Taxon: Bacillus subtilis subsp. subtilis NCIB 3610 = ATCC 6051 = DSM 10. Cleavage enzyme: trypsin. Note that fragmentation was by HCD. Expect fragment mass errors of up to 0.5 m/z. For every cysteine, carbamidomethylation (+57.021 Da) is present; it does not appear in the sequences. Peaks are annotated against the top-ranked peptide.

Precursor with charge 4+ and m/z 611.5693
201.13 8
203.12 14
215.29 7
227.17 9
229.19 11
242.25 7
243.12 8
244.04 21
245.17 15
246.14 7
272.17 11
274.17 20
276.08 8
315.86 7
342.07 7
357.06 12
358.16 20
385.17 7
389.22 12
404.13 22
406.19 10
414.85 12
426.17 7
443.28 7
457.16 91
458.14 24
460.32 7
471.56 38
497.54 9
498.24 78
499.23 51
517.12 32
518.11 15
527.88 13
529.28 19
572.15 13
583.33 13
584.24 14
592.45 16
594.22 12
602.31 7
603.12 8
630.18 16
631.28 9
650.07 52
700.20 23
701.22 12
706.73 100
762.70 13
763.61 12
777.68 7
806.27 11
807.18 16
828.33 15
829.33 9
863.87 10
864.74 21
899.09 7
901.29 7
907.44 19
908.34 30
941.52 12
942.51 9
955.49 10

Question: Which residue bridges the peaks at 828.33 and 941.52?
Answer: Here the gap is 113.19, a match for leucine or isoleucine (L/I) with its residue mass of 113.08.

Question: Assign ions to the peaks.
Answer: 457.16 [y4]; 229.19 [y4^2]; 572.15 [y5]; 828.33 [y7]; 414.85 [y7^2]; 941.52 [y8]; 527.88 [y9^2]; 592.45 [y10^2]; 650.07 [y11^2]; 706.73 [y12^2]; 806.27 [y14^2]; 907.44 [y16^2]; 274.17 [b2]; 517.12 [b4]; 630.18 [b5]; 342.07 [y3-18]; 901.29 [b8-18]; 471.56 [y12^3 or y8^2]; 700.20 [y6 or b6-17]; 458.14 [y4 13C]; 829.33 [y7 13C]; 942.51 [y8 13C]

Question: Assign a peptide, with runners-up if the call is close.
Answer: ICDQISDSILDEILKKDPNAR
Confidence: 99%

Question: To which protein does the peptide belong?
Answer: S-adenosylmethionine synthase (metK, P54419), residues 21 to 41.